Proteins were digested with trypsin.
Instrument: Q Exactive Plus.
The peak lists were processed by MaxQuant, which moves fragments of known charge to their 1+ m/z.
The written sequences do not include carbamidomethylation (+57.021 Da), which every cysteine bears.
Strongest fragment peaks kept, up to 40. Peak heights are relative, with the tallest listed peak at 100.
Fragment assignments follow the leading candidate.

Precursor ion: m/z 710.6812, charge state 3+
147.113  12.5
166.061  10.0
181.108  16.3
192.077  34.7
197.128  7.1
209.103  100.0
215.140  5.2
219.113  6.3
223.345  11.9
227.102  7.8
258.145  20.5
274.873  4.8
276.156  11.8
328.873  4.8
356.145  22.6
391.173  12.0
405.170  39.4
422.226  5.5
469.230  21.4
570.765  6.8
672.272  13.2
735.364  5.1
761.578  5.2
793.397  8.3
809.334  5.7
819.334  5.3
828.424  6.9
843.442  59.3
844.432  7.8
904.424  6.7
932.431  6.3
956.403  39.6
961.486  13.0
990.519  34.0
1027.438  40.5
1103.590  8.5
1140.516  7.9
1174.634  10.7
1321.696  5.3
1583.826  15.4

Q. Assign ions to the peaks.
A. 147.113 is y1 +K, 276.156 is y2 +E, 843.442 is y7, 422.226 is y7(2+), 990.519 is y8 +F, 1103.590 is y9 +I, 1174.634 is y10 +A, 1321.696 is y11 +F, 209.103 is b2 +AH, 672.272 is b6, 809.334 is b7 +H, 405.170 is b7(2+), 956.403 is b8 +F, 1027.438 is b9 +A, 1140.516 is b10 +I, 570.765 is b10(2+), 258.145 is y2-H2O, 181.108 is a2, 219.113 is internal FA, 227.102 is internal PE, 356.145 is internal PEE, 469.230 is internal PEEL

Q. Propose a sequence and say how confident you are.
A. AHYGNEHFAIFPEELVEK 99%

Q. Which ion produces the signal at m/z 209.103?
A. m/z 209.103 corresponds to b2, i.e. the first 2 residues (AH), charge 1+.

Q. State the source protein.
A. Type II methyltransferase (NVIE_015440, A0A060HJV2), residues 265 to 282.

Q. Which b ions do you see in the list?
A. b2, b6, b7, b8, b9 and b10.

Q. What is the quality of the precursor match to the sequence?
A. Compared with the calculated m/z (710.6812), the error amounts to 0.0 ppm.